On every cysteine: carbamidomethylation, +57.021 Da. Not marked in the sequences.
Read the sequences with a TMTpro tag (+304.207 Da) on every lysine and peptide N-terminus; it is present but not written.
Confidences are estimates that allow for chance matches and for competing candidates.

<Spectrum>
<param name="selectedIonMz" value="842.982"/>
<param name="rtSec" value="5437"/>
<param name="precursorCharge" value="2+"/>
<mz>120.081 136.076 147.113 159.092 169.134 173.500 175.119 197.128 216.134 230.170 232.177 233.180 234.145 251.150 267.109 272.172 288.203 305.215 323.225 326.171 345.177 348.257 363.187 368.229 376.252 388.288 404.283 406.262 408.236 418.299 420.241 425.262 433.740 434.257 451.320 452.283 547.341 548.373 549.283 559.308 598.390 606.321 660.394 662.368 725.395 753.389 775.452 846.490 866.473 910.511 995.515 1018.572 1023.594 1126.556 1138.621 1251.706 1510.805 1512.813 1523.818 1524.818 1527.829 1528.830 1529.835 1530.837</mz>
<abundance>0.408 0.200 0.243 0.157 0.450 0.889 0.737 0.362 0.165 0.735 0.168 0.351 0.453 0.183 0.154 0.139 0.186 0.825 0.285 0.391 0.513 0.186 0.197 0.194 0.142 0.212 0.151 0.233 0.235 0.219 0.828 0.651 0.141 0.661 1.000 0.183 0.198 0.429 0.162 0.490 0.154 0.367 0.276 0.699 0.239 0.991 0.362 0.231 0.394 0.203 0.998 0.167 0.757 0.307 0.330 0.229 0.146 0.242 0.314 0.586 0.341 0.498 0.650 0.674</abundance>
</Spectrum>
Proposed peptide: EIDIAATLEHLR (very high)
Molecular formula: C68[13C]7H126N18[15N]2O23
From protein: Receptor-type tyrosine-protein phosphatase N2 (Ptprn2, Q63475)
Location: 960-971
Protein's organism: Rattus norvegicus
Observed mass: 1683.949 Da
Stretches of unproven order: A6-T7, L8-E9
Matched peaks: 175.119 y1, 288.203 y2, 305.215 intact tag, 406.262 a1, 408.236 y3-NH3, 420.241 y7(2+), 425.262 y3, 434.257 b1, 547.341 b2, 662.368 b3, 775.452 b4, 846.490 b5, 910.511 y8, 1018.572 b7, 1023.594 y9, 1138.621 y10, 1251.706 y11

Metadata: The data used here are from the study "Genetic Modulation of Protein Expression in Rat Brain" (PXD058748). Organism(s): Rattus norvegicus. Conditions of this sample: material: whole brain. The enzyme used for digestion was trypsin. MS/MS on Orbitrap Fusion, fragmentation by HCD.